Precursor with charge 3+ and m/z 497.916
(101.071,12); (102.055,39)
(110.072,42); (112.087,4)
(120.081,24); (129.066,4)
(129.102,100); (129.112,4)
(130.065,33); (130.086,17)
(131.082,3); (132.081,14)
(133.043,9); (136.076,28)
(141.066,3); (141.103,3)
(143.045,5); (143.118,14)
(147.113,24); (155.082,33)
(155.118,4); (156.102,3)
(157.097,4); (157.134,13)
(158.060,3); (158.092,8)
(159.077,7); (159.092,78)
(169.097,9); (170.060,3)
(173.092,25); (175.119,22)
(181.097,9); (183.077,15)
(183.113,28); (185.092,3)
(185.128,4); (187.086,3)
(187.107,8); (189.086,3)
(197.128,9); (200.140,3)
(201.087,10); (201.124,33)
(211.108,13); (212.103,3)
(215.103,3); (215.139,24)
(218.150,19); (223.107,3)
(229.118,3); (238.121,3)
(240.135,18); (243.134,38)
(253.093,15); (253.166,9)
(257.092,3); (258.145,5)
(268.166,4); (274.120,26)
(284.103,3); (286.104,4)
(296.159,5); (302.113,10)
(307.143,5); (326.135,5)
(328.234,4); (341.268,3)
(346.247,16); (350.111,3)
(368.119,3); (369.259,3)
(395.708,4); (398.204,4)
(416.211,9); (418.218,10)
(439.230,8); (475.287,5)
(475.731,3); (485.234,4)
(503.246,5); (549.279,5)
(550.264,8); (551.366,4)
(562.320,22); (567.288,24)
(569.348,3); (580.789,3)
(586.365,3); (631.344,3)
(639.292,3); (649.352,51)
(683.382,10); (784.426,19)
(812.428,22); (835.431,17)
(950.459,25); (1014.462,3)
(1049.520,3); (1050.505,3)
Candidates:
1. EALEVDWSSEKAK, secure, 99%
Formula: C65H102N16O24 | Cleavages seen: 10 of 12 | Source protein: SUMO-activating enzyme subunit 1 (SAE1, Q9UBE0) | Residues: 218-230 | Taxon: Homo sapiens | Residues the ladder does not order: E1-A2, L3-E4
Interpreted peaks: 102.055 -> a1; 129.102 -> y1-H2O; 130.086 -> y1-NH3; 147.113 -> y1; 159.092 -> imm. W; 173.092 -> a2; 183.077 -> b2-H2O; 200.140 -> y2-H2O; 201.087 -> b2; 201.124 -> y2-NH3; 218.150 -> y2; 296.159 -> b3-H2O; 328.234 -> y3-H2O; 346.247 -> y3; 416.211 -> int. SEKA; 418.218 -> y7(2+); 475.287 -> y4; 475.731 -> y8(2+); 562.320 -> y5; 631.344 -> y6-H2O; 649.352 -> y6; 835.431 -> y7; 950.459 -> y8; 1049.520 -> y9

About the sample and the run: The biological material was derived from Homo sapiens. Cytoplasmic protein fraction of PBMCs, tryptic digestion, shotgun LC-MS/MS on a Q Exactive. Experimental condition: material: peripheral blood mononuclear cells; treatment: inflammatory stimulation; extract: cytoplasmic protein fraction; method: Q Exactive, shotgun LC-MS/MS. Proteins were cut into peptides with trypsin. Method used for fragmentation: HCD.